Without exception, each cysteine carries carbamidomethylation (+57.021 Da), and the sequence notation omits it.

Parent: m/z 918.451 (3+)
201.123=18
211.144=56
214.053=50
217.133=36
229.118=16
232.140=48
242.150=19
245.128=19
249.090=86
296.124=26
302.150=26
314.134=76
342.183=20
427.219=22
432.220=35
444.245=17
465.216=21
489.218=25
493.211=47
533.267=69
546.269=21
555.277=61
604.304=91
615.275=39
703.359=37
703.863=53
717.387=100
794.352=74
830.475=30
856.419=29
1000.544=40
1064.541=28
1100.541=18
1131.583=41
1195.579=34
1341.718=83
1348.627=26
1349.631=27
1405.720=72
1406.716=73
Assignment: TM(+15.99)PFPGFPTDLQPLMM(+15.99)SLLATAEGR
Certainty: confident, 98%
Also possible: none close
Modifications: oxidation on M2 and oxidation on M16 | Elemental formula: C122H193N29O37S3 | Explained intensity: 93% | Species: Coprothermobacter proteolyticus | Measured neutral mass: 2752.331 Da | Residues the ladder does not order: T1-M2, P3-F4, P5-F7, P8-Q12, P13-L14, M16-S17, A22-E23, G24-R25
Interpreted peaks:
ion	m/z
internal SL	201.123
internal PL	211.144
internal PF-CO	217.133
internal DL	229.118
y2	232.140
internal LQ	242.150
internal PF	245.128
b2	249.090
internal PTD-H2O	296.124
internal FPG	302.150
internal PTD	314.134
internal PFP	342.183
internal PTDL	427.219
y4	432.220
a4	465.216
internal M(+15.99)PFP	489.218
b4	493.211
y5	533.267
internal PFPGF	546.269
internal PTDLQ	555.277
y6	604.304
internal PGFPTD	615.275
y13 2+	703.359
y13 2+ M+1	703.863
y7	717.387
b7	794.352
y8	830.475
y10-CH4SO	1000.544
y10	1064.541
y11-CH4SO	1131.583
y11	1195.579
y13-CH4SO	1341.718
b12	1348.627
b12 M+1	1349.631
y13	1405.720
y13 M+1	1406.716

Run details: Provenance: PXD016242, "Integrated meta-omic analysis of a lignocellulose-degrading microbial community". The sample: organism: SEM1b microbial consortium (Ruminiclostridium thermocellum, Coprothermobacter proteolyticus, Methanothermobacter thermautotrophicus and others); material: cells from culture; medium: spruce cellulose medium; time: 18 h. Proteolytic enzyme: trypsin. Acquired on Q Exactive with HCD.